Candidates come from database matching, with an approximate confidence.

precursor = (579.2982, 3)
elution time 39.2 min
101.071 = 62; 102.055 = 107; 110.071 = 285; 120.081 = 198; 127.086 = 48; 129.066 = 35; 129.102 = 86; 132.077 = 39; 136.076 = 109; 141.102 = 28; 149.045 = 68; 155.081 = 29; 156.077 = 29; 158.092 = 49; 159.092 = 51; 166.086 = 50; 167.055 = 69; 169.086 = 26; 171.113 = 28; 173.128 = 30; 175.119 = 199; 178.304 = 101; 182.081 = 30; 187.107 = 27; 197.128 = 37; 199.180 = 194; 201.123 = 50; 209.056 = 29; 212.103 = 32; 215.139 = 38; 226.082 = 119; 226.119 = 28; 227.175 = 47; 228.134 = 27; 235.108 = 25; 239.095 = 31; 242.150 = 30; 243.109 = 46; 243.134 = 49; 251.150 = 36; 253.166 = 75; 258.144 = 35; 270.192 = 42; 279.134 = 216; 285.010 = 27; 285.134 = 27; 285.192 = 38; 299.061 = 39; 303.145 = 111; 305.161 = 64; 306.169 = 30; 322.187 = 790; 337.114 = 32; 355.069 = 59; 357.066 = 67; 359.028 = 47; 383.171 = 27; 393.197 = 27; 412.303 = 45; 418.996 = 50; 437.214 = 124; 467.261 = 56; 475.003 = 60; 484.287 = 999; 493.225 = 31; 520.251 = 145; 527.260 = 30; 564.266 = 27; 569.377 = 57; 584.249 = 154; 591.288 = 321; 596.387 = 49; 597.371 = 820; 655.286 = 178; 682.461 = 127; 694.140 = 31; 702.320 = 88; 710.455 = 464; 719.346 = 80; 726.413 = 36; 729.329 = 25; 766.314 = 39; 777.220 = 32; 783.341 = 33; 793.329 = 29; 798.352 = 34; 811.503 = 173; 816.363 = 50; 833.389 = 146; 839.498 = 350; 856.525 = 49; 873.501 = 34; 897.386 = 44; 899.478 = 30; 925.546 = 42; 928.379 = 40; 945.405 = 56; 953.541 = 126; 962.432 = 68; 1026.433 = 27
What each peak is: [(175.119, "y1"), (322.187, "y2"), (437.214, "y3"), (584.249, "y4"), (655.286, "y5"), (783.341, "y6"), (897.386, "y7"), (1026.433, "y8"), (270.192, "b2"), (484.287, "b4"), (597.371, "b5"), (710.455, "b6"), (839.498, "b7"), (953.541, "b8"), (158.092, "y1-NH3"), (305.161, "y2-NH3"), (520.251, "y4-CH4SO"), (591.288, "y5-CH4SO"), (719.346, "y6-CH4SO"), (766.314, "y6-NH3"), (383.171, "y6-H2O^2"), (833.389, "y7-CH4SO"), (962.432, "y8-CH4SO"), (253.166, "b2-NH3"), (127.086, "b2-NH3^2"), (467.261, "b4-NH3"), (569.377, "a5"), (682.461, "a6"), (811.503, "a7"), (925.546, "a8"), (199.180, "int(IL-CO)"), (215.139, "int(LE-CO)"), (227.175, "int(IL)"), (243.109, "int(NQ)"), (243.134, "int(LE)"), (101.071, "imm Q"), (102.055, "imm E"), (120.081, "imm F")]
Best hit: IRVDILENQAM[+15.9949]DFR (confidence 99%)
Mods: oxidation on M11; Calculated monoisotopic mass: 1734.8723 Da; Intensity explained: 68%; Cleavages seen: 11 of 13; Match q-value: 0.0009; From protein: Glutathione S-transferase (O3P69_015241, A0AAW0T3I6); Position in protein: 95-108; Observed mass: 1734.873 Da

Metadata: The biological source of the sample is Scylla paramamosain. The protein sample was treated with trypsin for digestion. Spectra from Orbitrap Fusion Lumos, fragmentation method HCD.